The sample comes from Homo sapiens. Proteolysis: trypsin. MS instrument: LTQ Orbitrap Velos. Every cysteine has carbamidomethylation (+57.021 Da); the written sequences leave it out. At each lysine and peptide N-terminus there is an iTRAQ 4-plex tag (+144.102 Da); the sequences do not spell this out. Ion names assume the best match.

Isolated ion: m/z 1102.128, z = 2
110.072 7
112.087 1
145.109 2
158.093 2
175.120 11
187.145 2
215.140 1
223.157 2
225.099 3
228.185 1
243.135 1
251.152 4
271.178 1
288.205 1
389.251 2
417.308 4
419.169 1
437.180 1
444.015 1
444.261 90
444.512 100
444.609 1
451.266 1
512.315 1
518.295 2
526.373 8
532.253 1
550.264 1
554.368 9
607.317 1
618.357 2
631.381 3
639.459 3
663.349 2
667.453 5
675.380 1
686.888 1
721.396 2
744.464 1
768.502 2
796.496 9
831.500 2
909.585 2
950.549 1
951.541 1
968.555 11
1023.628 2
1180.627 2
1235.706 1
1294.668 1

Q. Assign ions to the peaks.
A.
- y1 +R, 175.12
- y2 +L, 288.21
- y3 +T, 389.25
- y4 +E, 518.30
- y5 +I, 631.38
- y6 +I, 744.46
- y7 +S, 831.50
- y8 +H, 968.56
- y10 +PD, 1180.63
- y11 +N, 1294.67
- b1 +K, 417.31
- b2 +H, 554.37
- b3 +L, 667.45
- b4 +E, 796.50
- b5 +I, 909.59
- b6 +N, 1023.63
- b8 +PD, 1235.71
- b8++, 618.36
- b9++ +H, 686.89
- y1-NH3, 158.09
- y2-NH3, 271.18
- y8-H2O, 950.55
- y8-NH3, 951.54
- b10-H2O++, 721.40
- a2, 526.37
- a3, 639.46
- a4, 768.50
- int(PDHS), 437.18
- int(HSII), 451.27
- int(PDHSI), 550.26
- int(PDHSII), 663.35
- immonium H, 110.07
- immonium R-NH3, 112.09
- whole tag, 145.11

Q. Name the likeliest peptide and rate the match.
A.
1) KHLEINPDHSIIETLR (almost certain)

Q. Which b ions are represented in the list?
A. b1, b2, b3, b4, b5, b6, b8 and b9.